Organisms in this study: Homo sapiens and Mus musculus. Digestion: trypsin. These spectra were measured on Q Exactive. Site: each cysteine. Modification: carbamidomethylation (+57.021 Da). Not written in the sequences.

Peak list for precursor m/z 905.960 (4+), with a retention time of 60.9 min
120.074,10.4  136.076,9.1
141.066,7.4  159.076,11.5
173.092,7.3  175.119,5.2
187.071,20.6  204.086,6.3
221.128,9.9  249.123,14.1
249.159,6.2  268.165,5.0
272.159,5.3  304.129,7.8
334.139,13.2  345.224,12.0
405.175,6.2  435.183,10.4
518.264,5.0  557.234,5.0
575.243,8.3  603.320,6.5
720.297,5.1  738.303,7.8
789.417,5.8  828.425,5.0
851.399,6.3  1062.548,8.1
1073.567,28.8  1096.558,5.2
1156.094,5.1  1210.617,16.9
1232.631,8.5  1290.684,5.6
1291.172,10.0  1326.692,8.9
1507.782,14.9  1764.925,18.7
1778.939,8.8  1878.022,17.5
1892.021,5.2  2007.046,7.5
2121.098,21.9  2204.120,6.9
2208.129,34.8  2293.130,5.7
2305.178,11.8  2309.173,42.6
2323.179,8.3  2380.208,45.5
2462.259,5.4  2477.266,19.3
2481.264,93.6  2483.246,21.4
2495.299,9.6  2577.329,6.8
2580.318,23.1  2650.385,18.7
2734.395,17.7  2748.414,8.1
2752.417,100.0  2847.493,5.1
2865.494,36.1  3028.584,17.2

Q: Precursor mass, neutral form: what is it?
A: 3619.811 Da [(m/z − 1.00728) × 4].

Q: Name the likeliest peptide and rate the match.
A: GEFTGTYITAVTATSNEIKESPLHGTQNTINK[Acetyl]R (confidence 85%); or something unlisted (confidence 15%)

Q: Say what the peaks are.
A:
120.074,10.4 [n/a]  136.076,9.1 [imm. Y]
141.066,7.4 [n/a]  159.076,11.5 [a2]
173.092,7.3 [int. TA]  175.119,5.2 [y1]
187.071,20.6 [b2]  204.086,6.3 [n/a]
221.128,9.9 [int. FT-CO]  249.123,14.1 [int. FT]
249.159,6.2 [n/a]  268.165,5.0 [n/a]
272.159,5.3 [int. TAV]  304.129,7.8 [n/a]
334.139,13.2 [b3]  345.224,12.0 [y2]
405.175,6.2 [n/a]  435.183,10.4 [b4]
518.264,5.0 [n/a]  557.234,5.0 [n/a]
575.243,8.3 [b6-H2O]  603.320,6.5 [n/a]
720.297,5.1 [n/a]  738.303,7.8 [b7-H2O]
789.417,5.8 [n/a]  828.425,5.0 [n/a]
851.399,6.3 [b8-H2O]  1062.548,8.1 [n/a]
1073.567,28.8 [y9]  1096.558,5.2 [y30(3+)]
1156.094,5.1 [n/a]  1210.617,16.9 [y10]
1232.631,8.5 [y22-NH3(2+)]  1290.684,5.6 [y23(2+)]
1291.172,10.0 [n/a]  1326.692,8.9 [n/a]
1507.782,14.9 [y13]  1764.925,18.7 [y15]
1778.939,8.8 [n/a]  1878.022,17.5 [y16]
1892.021,5.2 [n/a]  2007.046,7.5 [y17]
2121.098,21.9 [y18]  2204.120,6.9 [n/a]
2208.129,34.8 [y19]  2293.130,5.7 [n/a]
2305.178,11.8 [n/a]  2309.173,42.6 [y20]
2323.179,8.3 [n/a]  2380.208,45.5 [y21]
2462.259,5.4 [n/a]  2477.266,19.3 [n/a]
2481.264,93.6 [y22]  2483.246,21.4 [n/a]
2495.299,9.6 [n/a]  2577.329,6.8 [n/a]
2580.318,23.1 [y23]  2650.385,18.7 [n/a]
2734.395,17.7 [y25-H2O]  2748.414,8.1 [n/a]
2752.417,100.0 [y25]  2847.493,5.1 [y26-H2O]
2865.494,36.1 [y26]  3028.584,17.2 [y27]